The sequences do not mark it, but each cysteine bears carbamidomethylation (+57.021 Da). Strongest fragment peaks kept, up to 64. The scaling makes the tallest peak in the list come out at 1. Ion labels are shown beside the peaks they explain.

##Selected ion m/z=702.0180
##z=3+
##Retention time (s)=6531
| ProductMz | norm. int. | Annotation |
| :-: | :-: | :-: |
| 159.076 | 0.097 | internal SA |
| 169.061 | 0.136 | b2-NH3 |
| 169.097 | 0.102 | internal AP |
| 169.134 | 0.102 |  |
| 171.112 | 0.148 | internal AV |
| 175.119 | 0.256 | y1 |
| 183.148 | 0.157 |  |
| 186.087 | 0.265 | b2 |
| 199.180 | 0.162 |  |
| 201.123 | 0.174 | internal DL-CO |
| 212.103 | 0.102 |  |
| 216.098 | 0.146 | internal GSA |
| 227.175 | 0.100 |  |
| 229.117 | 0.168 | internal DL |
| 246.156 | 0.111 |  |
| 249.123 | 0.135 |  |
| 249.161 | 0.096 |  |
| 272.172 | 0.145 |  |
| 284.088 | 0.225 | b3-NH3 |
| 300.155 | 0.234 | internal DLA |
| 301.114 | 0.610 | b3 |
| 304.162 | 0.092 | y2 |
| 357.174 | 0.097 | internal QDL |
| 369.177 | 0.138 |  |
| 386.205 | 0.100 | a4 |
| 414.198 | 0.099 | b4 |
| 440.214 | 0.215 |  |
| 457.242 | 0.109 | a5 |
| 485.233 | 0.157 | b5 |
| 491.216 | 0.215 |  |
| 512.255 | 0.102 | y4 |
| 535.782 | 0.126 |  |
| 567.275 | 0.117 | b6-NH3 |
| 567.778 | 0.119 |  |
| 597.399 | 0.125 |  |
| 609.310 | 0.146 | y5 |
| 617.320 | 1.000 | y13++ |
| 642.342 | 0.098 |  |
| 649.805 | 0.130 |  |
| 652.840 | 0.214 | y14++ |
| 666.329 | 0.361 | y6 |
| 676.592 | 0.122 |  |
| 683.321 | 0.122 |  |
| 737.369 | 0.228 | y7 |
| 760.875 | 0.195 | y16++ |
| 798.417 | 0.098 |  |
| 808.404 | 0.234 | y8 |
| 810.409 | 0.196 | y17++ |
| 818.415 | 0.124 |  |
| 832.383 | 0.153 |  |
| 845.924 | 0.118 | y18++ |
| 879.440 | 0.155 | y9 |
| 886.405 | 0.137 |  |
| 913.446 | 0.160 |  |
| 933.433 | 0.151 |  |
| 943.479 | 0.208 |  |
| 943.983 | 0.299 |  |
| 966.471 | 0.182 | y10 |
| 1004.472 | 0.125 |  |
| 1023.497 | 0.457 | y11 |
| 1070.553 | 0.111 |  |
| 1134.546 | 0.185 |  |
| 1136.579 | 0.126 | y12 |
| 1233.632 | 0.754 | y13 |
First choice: GQDLAVDTAPIGSAAAGPHAER
Estimated confidence: 0.99
Mods: none
Calculated mass: 2103.0345 Da
Error: -1.1 ppm
Intensity explained: 65%
Bonds covered: 18 of 21
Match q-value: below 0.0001
Neutral mass: 2103.032 Da

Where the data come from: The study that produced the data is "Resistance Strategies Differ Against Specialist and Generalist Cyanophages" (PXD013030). The sample: organism: Synechococcus; treatment: cyanophage infection. The enzyme used for digestion was trypsin. The measurements used Q Exactive as the mass spectrometer and HCD for fragmentation.